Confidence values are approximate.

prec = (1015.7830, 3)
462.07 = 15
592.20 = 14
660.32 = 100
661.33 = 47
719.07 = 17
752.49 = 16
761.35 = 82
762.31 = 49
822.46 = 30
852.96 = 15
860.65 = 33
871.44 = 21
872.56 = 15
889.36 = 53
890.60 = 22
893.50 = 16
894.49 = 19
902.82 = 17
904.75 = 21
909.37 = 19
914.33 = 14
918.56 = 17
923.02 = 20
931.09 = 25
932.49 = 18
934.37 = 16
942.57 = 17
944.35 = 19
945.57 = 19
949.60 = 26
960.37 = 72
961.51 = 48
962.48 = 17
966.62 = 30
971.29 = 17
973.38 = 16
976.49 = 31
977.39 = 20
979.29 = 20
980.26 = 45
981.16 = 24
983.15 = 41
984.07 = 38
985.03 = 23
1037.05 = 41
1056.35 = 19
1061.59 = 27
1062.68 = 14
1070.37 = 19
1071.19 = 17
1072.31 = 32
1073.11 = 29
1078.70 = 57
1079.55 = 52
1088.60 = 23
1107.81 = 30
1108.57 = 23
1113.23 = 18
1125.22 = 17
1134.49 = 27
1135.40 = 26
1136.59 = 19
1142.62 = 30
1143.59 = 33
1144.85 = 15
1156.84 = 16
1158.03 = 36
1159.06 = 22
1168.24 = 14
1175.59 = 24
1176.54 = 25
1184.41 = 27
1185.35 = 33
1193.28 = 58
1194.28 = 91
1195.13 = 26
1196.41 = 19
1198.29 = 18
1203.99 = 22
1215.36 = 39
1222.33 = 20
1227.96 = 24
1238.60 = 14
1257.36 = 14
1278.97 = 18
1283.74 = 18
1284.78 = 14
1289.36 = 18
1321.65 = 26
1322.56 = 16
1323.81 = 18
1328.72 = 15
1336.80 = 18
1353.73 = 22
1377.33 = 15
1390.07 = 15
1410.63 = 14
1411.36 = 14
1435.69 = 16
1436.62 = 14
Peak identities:
- 462.07: y3+
- 592.20: b5+
- 660.32: y5+
- 661.33: y5+ M+1
- 761.35: y6+
- 871.44: y7-H2O+
- 889.36: y7+
- 960.37: y8+
- 961.51: y8+ M+1
- 979.29: b17++
- 1078.70: b19++ or b9+
- 1088.60: y9+
- 1175.59: y10+
- 1193.28: b21++
- 1321.65: b11+
- 1322.56: b11+ M+1
- 1435.69: b12+
Hits:
#1 PTVFFGNWENENSSM[Oxidation]NSQAQTPTWEK (99%)
Modified residues: oxidation on M15
Calculated mass: 3044.3247 Da
Error: +0.8 ppm
Explained intensity: 26%
Protein match: Uncharacterized protein (mhp493, Q600G2)
Protein positions: 1681-1706
Organism: Mesomycoplasma hyopneumoniae
Stretches of unproven order: P1-F5, G6-E11, S13-N16, P22-T23, W24-K26

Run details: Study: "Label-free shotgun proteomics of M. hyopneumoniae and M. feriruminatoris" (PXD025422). Species listed for the study: Mesomycoplasma hyopneumoniae 232 and Mycoplasma feriruminatoris. Recorded for this sample: strain: 232; material: cells; medium: Hayflick medium without glucose with 0.5% sodium pyruvate; time: 48 h growth. Proteins were proteolysed with trypsin. Tandem mass spectra were obtained on LTQ Orbitrap Velos by means of CID fragmentation. Fragment m/z values are accurate only to about 0.5.